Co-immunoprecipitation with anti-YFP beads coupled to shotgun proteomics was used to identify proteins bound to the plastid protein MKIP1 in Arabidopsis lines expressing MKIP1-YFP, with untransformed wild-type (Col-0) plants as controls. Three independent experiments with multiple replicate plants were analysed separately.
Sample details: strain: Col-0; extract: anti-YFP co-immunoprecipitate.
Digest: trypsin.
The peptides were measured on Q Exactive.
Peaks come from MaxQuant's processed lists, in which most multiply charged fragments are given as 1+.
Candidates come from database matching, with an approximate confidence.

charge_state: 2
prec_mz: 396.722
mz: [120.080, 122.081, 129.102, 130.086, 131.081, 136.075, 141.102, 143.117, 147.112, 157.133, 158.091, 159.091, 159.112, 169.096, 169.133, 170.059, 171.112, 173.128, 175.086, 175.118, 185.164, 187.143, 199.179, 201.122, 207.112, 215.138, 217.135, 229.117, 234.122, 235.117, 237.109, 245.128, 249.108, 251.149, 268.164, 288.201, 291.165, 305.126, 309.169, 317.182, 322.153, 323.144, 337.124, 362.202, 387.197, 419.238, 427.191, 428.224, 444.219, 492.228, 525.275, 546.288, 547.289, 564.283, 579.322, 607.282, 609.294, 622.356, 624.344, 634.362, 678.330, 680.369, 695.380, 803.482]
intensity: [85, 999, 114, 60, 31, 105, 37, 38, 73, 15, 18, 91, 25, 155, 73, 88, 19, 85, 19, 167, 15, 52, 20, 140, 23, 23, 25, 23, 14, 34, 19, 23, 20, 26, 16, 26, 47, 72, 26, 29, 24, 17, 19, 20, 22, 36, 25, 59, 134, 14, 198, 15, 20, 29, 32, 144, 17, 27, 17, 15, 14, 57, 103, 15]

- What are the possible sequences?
  PAVPHGSK 0.99

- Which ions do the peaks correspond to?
  129.10 y1-18, 130.09 y1-17, 141.10 a2, 147.11 y1, 169.10 b2, 268.16 b3, 291.17 y3, 428.22 y4, 525.28 y5, 624.34 y6, 695.38 y7